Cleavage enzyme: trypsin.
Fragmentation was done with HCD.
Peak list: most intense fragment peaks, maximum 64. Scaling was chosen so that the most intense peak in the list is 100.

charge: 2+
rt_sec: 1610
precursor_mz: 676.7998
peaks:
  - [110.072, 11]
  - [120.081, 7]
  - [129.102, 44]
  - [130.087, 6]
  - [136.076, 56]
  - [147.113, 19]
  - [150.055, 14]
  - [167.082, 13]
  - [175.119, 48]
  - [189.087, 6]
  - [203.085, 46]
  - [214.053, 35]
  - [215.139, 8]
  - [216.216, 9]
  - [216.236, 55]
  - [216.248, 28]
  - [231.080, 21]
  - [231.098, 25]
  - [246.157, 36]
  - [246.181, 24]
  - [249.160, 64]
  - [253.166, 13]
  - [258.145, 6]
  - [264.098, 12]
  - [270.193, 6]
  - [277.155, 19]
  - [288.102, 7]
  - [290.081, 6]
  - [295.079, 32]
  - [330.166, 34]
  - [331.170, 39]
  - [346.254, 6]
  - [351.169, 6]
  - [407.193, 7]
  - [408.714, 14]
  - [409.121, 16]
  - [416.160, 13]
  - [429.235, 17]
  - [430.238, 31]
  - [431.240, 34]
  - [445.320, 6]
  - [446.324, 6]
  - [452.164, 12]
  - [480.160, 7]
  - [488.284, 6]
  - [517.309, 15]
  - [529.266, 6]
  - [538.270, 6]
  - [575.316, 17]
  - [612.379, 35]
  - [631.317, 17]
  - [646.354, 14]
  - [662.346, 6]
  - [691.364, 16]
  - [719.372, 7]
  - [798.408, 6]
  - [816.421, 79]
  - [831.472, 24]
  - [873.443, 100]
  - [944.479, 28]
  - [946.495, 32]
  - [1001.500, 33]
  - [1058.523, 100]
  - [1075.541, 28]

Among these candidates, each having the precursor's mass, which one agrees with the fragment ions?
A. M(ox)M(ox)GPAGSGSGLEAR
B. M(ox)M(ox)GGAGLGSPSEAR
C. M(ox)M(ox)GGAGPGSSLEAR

Choice C, M(ox)M(ox)GGAGPGSSLEAR. Ion types: b and y; matched: 6 for A, 11 for B and 15 for C.

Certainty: secure
Explained peaks: 175.12 y1, 246.16 y2, 488.28 y4, 575.32 y5, 662.35 y6, 719.37 y7, 816.42 y8, 408.71 y8++, 873.44 y9, 944.48 y10, 1001.50 y11, 1058.52 y12, 295.08 b2, 409.12 b4, 480.16 b5, 798.41 y8-H2O, 231.08 b2-CH4SO, 288.10 b3-CH4SO, 416.16 b5-CH4SO, 452.16 a5, 330.17 internal-SLE